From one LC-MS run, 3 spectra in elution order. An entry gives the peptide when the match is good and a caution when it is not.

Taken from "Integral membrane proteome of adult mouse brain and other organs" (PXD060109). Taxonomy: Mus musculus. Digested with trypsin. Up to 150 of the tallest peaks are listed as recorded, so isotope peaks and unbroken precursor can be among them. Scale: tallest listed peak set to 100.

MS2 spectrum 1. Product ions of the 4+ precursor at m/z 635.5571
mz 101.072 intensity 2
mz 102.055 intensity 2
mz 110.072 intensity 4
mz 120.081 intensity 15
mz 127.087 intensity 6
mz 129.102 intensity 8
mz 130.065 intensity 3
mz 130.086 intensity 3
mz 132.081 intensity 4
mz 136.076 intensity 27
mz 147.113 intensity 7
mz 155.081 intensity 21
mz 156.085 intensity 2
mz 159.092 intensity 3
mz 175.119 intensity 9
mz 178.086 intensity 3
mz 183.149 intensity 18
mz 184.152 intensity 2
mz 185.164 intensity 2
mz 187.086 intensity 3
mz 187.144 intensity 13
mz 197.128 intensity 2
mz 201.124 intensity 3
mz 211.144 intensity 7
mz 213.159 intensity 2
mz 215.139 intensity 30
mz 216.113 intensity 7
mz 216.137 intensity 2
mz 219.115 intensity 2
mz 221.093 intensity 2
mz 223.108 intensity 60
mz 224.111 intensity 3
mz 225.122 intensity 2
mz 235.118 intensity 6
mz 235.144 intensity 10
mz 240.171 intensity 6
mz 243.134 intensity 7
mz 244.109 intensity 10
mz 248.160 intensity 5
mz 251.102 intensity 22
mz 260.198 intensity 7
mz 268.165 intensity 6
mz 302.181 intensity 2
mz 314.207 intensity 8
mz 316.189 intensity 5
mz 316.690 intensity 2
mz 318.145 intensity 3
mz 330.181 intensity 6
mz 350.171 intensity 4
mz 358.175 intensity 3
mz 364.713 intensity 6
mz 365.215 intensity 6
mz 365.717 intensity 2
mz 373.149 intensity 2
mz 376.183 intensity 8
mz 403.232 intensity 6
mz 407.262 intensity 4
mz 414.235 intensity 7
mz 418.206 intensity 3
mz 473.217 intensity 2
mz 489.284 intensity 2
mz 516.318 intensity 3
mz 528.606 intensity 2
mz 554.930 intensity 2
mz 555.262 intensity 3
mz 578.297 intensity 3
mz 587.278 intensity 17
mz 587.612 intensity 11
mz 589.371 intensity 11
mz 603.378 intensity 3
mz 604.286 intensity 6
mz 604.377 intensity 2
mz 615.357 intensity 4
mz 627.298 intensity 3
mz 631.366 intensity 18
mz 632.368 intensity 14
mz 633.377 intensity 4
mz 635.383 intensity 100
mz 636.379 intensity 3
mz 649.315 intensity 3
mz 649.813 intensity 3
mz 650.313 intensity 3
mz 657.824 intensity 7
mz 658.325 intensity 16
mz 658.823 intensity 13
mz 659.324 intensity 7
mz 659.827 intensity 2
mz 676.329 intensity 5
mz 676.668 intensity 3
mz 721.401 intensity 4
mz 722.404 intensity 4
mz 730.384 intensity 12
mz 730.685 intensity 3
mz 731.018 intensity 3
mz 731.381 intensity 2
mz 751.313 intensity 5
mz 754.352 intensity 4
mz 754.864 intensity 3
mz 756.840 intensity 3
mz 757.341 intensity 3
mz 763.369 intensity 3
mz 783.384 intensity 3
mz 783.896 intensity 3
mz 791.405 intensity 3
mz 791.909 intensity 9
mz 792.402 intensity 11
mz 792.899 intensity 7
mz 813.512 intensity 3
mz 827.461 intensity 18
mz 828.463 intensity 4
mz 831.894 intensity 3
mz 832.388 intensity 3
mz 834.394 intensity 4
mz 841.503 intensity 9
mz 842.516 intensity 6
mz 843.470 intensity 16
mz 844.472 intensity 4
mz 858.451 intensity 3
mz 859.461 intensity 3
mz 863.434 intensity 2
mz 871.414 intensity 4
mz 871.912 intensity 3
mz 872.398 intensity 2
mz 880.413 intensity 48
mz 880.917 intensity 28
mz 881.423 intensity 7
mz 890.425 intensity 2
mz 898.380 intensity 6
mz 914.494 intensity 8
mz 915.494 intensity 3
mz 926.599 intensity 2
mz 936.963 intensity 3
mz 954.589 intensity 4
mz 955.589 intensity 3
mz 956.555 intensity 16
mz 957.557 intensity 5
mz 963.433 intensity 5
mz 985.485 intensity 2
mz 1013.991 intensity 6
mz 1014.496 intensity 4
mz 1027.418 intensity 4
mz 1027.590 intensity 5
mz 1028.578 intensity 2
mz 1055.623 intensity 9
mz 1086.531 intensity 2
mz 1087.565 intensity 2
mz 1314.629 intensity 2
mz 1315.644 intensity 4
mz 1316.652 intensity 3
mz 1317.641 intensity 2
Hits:
* SYVYGPIPHT[Formyl]FDRDWVAMQTK	likely
Peak assignments:
* 147.113 = y1+
* 248.160 = y2+
* 578.297 = y5+
* 863.434 = y7+
* 763.369 = y12++
* 831.894 = y13++
* 554.930 = y13+++
* 880.413 = y14++
* 587.278 = y14+++
* 936.963 = y15++
* 985.485 = y16++
* 1013.991 = y17++
* 676.329 = y17+++
* 730.685 = y18+++
* 251.102 = b2+
* 350.171 = b3+
* 129.102 = y1-H2O+
* 130.086 = y1-NH3+
* 330.181 = y6-H2O++
* 754.352 = y12-H2O++
* 871.414 = y14-H2O++
* 1086.531 = y18-H2O++
* 223.108 = a2+
* 268.165 = internal-GPI
* 318.145 = internal-YGP
* 101.072 = imm Q
* 110.072 = imm H
* 120.081 = imm F
* 136.076 = imm Y
* 159.092 = imm W
* 224.111 = a2+ isotope
* 555.262 = y13+++ isotope
* 587.612 = y14+++ isotope
* 676.668 = y17+++ isotope
* 731.018 = y18+++ isotope
* 832.388 = y13++ isotope
* 871.912 = y14-H2O++ isotope
* 880.917 = y14++ isotope
* 881.423 = y14++ 2nd isotope
* 1014.496 = y17++ isotope

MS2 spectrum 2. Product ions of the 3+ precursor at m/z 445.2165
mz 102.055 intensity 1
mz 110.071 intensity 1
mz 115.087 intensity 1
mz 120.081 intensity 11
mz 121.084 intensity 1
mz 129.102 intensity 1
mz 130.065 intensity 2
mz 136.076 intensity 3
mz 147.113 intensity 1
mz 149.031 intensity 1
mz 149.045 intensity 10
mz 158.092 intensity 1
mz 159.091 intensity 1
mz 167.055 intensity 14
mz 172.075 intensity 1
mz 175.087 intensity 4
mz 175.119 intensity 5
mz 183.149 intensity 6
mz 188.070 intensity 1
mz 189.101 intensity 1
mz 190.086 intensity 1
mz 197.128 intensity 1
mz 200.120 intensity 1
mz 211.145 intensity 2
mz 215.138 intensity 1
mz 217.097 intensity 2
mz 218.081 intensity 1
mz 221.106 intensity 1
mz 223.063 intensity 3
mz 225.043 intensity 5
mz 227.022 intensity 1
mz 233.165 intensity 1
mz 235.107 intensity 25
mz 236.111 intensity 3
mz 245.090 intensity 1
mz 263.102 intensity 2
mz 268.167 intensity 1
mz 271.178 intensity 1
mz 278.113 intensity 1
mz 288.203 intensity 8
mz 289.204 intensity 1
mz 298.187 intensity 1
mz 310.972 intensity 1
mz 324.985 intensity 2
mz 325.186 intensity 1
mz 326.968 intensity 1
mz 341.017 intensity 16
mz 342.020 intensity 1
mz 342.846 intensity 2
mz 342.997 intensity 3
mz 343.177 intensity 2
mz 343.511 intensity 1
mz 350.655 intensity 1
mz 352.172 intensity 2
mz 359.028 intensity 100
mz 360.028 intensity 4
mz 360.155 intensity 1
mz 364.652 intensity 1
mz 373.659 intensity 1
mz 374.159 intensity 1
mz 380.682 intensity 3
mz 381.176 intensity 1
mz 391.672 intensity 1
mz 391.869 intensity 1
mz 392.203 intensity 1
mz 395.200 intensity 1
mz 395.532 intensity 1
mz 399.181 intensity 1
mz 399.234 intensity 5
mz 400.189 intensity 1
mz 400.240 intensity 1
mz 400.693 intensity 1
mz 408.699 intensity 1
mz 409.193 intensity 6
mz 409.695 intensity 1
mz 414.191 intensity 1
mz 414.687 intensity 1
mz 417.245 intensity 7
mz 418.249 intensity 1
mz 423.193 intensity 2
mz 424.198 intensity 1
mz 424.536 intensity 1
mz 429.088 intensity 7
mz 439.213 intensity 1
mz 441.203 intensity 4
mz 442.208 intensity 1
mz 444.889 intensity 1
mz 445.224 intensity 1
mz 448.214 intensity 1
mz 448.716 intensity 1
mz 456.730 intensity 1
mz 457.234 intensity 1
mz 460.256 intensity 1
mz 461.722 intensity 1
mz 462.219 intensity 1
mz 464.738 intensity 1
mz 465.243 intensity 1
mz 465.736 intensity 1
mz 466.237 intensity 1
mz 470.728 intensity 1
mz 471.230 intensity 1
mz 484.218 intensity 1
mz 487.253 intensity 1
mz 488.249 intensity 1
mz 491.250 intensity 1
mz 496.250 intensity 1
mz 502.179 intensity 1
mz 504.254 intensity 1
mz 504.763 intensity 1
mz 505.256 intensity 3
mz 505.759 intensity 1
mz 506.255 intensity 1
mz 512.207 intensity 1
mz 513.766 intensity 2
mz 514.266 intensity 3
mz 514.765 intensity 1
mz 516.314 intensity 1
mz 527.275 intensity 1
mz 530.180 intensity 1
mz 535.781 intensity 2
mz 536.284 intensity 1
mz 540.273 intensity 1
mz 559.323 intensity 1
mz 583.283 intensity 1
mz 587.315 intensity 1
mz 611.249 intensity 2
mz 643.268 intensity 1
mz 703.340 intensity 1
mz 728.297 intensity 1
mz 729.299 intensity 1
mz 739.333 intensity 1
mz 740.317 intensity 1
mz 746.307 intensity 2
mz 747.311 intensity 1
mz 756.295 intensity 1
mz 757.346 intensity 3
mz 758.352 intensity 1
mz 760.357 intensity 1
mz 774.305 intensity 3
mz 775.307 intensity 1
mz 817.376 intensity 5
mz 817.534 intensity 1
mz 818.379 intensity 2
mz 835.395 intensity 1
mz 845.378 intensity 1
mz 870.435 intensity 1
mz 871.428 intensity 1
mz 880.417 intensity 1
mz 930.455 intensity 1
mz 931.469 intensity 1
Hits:
* DFPLTGYVELR, carrying an aluminium ion in place of three protons (+23.958 Da) at an undetermined site	likely
Peak assignments:
* 175.119 = y1+
* 288.203 = y2+
* 441.203 = y3+
* 221.106 = y3++
* 540.273 = y4+
* 703.340 = y5+
* 352.172 = y5++
* 760.357 = y6+
* 380.682 = y6++
* 263.102 = b2+
* 360.155 = b3+
* 158.092 = y1-NH3+
* 271.178 = y2-NH3+
* 423.193 = y3-H2O+
* 245.090 = b2-H2O+
* 235.107 = a2+
* 439.213 = precursor-H2O+++
* 120.081 = imm F
* 136.076 = imm Y
* 121.084 = imm F isotope
* 236.111 = a2+ isotope
* 289.204 = y2+ isotope
* 424.198 = y3-H2O+ isotope
* 442.208 = y3+ isotope

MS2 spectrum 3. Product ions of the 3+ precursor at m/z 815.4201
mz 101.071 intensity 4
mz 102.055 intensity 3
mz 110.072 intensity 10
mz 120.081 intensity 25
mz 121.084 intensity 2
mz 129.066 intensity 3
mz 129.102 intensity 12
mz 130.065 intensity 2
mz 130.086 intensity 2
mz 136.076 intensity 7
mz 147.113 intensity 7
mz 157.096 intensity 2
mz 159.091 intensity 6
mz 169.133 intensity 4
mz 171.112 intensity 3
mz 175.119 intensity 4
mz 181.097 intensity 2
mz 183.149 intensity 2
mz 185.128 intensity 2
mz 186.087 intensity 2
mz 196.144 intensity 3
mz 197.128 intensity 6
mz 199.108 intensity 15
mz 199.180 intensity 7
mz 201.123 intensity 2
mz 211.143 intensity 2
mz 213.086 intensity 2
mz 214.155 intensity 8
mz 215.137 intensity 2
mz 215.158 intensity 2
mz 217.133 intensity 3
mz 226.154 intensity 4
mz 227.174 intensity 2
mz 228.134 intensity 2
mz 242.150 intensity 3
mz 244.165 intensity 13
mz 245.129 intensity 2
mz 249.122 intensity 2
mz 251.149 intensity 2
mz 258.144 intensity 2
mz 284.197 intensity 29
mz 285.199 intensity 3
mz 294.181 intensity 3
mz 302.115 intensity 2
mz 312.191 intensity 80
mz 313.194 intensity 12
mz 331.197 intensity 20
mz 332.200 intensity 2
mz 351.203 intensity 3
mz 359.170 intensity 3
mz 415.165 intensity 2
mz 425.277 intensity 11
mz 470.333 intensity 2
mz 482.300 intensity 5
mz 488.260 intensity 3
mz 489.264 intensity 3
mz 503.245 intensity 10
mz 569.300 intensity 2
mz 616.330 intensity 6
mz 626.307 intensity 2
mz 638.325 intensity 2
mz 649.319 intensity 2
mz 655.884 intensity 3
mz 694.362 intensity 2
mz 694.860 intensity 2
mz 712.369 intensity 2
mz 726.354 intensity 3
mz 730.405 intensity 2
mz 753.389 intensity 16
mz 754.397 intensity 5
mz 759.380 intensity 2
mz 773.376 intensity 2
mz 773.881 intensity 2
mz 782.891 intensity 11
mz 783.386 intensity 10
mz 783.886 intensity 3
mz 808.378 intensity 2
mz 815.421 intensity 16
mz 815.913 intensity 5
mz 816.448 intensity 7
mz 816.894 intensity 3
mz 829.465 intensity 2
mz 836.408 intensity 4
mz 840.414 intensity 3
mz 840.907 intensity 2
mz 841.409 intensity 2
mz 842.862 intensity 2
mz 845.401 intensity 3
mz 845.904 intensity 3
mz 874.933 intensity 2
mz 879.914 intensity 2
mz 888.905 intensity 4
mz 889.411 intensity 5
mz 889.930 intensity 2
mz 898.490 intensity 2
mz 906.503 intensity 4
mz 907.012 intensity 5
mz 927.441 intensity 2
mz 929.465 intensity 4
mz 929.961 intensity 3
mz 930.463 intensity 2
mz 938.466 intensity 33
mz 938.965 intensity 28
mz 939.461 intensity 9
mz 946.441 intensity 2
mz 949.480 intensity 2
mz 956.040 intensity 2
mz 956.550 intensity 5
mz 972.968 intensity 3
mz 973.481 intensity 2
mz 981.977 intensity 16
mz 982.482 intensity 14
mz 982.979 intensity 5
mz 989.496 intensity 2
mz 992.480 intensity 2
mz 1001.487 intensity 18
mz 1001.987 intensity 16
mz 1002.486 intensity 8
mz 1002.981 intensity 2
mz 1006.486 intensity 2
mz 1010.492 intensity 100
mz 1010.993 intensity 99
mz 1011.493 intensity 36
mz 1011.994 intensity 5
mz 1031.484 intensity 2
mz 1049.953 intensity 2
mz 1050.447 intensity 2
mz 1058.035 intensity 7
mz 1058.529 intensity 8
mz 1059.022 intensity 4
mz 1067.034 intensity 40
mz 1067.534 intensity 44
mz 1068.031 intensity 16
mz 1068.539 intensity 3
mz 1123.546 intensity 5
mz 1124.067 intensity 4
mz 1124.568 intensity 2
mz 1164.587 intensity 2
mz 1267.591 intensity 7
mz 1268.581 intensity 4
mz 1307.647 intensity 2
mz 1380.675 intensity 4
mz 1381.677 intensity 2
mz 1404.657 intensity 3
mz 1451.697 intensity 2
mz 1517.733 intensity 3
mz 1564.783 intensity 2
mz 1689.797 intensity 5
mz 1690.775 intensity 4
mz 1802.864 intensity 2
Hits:
* [Formyl]-VALIGSPVDLTYRYDHLGDSPK	probable
Peak assignments:
* 147.113 = y1+
* 244.165 = y2+
* 331.197 = y3+
* 503.245 = y5+
* 616.330 = y6+
* 753.389 = y7+
* 1031.484 = y9+
* 1451.697 = y12+
* 726.354 = y12++
* 1564.783 = y13+
* 782.891 = y13++
* 889.930 = y15++
* 938.466 = y16++
* 981.977 = y17++
* 1010.492 = y18++
* 1067.034 = y19++
* 199.108 = b2+
* 312.191 = b3+
* 425.277 = b4+
* 482.300 = b5+
* 129.102 = y1-H2O+
* 130.086 = y1-NH3+
* 226.154 = y2-H2O+
* 157.096 = y3-H2O++
* 929.465 = y16-H2O++
* 972.968 = y17-H2O++
* 1001.487 = y18-H2O++
* 1058.035 = y19-H2O++
* 181.097 = b2-H2O+
* 294.181 = b3-H2O+
* 171.112 = a2+
* 284.197 = a3+
* 815.421 = precursor+++
* 169.133 = internal-PV-CO
* 185.128 = internal-AL
* 197.128 = internal-PV
* 199.180 = internal-LI-CO
* 215.137 = internal-LT
* 227.174 = internal-LI
* 251.149 = internal-HL
* 258.144 = internal-IGS
* 110.072 = imm H
* 136.076 = imm Y
* 285.199 = a3+ isotope
* 313.194 = b3+ isotope
* 332.200 = y3+ isotope
* 754.397 = y7+ isotope
* 783.386 = y13++ isotope
* 783.886 = y13++ 2nd isotope
* 929.961 = y16-H2O++ isotope
* 930.463 = y16-H2O++ 2nd isotope
* 938.965 = y16++ isotope
* 939.461 = y16++ 2nd isotope
* 982.482 = y17++ isotope
* 982.979 = y17++ 2nd isotope
* 1001.987 = y18-H2O++ isotope
* 1002.486 = y18-H2O++ 2nd isotope
* 1002.981 = y18-H2O++ 3rd isotope
* 1010.993 = y18++ isotope
* 1011.493 = y18++ 2nd isotope
* 1011.994 = y18++ 3rd isotope
* 1058.529 = y19-H2O++ isotope
* 1059.022 = y19-H2O++ 2nd isotope
* 1067.534 = y19++ isotope
* 1068.031 = y19++ 2nd isotope
* 1068.539 = y19++ 3rd isotope